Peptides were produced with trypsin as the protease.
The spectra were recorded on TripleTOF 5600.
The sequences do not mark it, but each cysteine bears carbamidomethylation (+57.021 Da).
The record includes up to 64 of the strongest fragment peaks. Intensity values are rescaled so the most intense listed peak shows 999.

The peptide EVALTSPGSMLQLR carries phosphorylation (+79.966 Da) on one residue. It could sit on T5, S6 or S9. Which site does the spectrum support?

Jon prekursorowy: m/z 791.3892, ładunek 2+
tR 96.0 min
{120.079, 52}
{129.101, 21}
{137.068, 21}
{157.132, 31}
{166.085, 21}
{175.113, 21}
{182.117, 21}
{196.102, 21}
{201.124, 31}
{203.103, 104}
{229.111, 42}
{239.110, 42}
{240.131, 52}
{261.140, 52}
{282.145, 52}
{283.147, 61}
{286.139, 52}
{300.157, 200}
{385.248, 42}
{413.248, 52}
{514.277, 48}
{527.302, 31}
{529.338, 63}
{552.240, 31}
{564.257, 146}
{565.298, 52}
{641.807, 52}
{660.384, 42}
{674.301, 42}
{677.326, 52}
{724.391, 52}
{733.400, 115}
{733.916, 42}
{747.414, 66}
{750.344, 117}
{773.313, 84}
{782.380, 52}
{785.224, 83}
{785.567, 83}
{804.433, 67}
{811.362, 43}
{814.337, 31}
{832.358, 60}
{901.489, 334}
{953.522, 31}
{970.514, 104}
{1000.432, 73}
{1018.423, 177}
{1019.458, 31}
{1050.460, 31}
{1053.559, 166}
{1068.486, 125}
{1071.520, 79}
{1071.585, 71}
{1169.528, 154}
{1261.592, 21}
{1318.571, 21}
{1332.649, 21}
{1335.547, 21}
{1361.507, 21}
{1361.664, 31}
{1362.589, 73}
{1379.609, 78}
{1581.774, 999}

Answer: S6 (EVALTS(+79.97)PGSMLQLR). Placement on S6 fits b5 at 514.277 and y9 at 1068.486; placement on T5 does not. Putting the modification on S6 matches y6 at 747.414, y7 at 804.433 and y8 at 901.489; putting it on S9 does not.

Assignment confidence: near certain, 99%
Ion assignments: 201.12 = a2 | 282.15 = b3-H2O | 300.16 = b3 | 514.28 = b5 | 529.34 = y4 | 641.81 = y11²⁺ | 660.38 = y5 | 677.33 = y12²⁺ | 747.41 = y6 | 782.38 = prec-H2O²⁺ | 804.43 = y7 | 901.49 = y8 | 970.51 = y9-H3PO4 | 1050.46 = y9-H2O | 1068.49 = y9 | 1169.53 = y10